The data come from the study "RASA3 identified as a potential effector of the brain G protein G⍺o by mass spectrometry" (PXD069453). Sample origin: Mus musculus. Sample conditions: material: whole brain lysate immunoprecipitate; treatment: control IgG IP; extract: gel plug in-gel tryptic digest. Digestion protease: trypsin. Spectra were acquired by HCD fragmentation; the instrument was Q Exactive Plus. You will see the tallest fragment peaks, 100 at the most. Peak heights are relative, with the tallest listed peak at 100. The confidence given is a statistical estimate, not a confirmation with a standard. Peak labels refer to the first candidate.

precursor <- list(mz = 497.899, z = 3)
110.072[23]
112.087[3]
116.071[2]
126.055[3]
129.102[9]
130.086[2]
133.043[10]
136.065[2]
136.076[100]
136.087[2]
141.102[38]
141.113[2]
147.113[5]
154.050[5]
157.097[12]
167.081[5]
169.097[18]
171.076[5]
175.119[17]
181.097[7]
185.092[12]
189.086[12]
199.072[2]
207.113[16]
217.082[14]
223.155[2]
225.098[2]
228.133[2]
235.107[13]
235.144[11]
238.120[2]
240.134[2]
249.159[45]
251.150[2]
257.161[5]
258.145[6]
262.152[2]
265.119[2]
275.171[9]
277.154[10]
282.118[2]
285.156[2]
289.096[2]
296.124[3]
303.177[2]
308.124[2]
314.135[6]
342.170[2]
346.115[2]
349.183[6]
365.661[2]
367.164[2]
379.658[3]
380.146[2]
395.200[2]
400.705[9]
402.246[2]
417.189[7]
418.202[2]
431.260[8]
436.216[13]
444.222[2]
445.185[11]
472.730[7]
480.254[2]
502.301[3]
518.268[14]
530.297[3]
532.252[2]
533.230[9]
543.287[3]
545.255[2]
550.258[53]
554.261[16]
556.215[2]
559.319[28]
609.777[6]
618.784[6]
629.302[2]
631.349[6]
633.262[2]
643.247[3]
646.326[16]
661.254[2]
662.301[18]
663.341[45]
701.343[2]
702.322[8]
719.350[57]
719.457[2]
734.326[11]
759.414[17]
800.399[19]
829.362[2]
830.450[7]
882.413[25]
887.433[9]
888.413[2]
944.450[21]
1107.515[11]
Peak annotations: 175.12 -> y1+ +R, 262.15 -> y2+ +S, 349.18 -> y3+ +S, 436.22 -> y4+ +S, 550.26 -> y5+ +N, 663.34 -> y6+ +L, 800.40 -> y7+ +H, 400.71 -> y7++, 887.43 -> y8+ +S, 444.22 -> y8++, 944.45 -> y9+ +G, 472.73 -> y9++, 1107.52 -> y10+ +Y, 554.26 -> y10++, 618.78 -> y11++ +E, 662.30 -> y12++ +S, 169.10 -> b2+ +AP, 418.20 -> y4-H2O+, 532.25 -> y5-H2O+, 533.23 -> y5-NH3+, 545.26 -> y10-H2O++, 609.78 -> y11-H2O++, 702.32 -> y13-NH3++, 238.12 -> b3-H2O+, 367.16 -> b4-H2O+, 141.10 -> a2+, 228.13 -> a3+, 157.10 -> PS-CO internal, 167.08 -> PS-H2O internal, 185.09 -> PS internal, 189.09 -> SE-CO internal, 199.07 -> SE-H2O internal, 217.08 -> SE internal, 223.16 -> HL-CO internal, 225.10 -> SH internal, 251.15 -> HL internal, 282.12 -> GSH internal, 296.12 -> PSE-H2O internal, 308.12 -> YGS internal, 314.14 -> PSE internal, 380.15 -> SEY internal, 445.19 -> YGSH internal, 110.07 -> imm. H, 112.09 -> imm. R-NH3, 136.08 -> imm. Y
Assignment: APSEYGSHLNSSSR
Estimated confidence: 99%
Close rivals: none
Modified residues: none; Formula: C61H94N20O24; Bond coverage: 12 of 13; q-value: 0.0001